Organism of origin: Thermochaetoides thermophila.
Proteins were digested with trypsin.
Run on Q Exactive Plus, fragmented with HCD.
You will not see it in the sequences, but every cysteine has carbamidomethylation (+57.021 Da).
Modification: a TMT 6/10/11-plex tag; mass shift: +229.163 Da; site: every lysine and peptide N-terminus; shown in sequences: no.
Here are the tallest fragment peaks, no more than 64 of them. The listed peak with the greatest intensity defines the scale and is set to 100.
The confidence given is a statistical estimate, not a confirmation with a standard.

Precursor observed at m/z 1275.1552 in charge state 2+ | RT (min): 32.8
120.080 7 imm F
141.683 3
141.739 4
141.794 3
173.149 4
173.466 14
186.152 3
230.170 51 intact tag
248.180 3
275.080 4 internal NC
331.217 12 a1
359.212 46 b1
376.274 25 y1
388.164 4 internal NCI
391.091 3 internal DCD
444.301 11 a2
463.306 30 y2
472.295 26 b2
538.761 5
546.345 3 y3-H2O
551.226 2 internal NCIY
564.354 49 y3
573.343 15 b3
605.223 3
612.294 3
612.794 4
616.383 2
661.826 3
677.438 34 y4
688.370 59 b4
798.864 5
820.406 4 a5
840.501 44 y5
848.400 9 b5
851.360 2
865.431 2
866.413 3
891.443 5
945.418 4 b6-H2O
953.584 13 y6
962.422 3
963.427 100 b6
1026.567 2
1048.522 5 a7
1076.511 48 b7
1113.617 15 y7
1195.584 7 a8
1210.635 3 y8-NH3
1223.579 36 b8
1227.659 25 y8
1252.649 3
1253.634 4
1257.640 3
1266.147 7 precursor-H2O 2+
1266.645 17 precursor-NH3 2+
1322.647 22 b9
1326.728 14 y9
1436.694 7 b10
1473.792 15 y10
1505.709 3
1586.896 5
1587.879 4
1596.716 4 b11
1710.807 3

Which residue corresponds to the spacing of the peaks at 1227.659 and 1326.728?
Delta = 99.069; match: valine (V) (residue mass 99.068).

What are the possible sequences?
EITDCDIFVNCIYLTSK [99%]

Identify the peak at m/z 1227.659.
That's y8 at m/z 1227.659, in other words the last 8 residues (NCIYLTSK), charge 1+.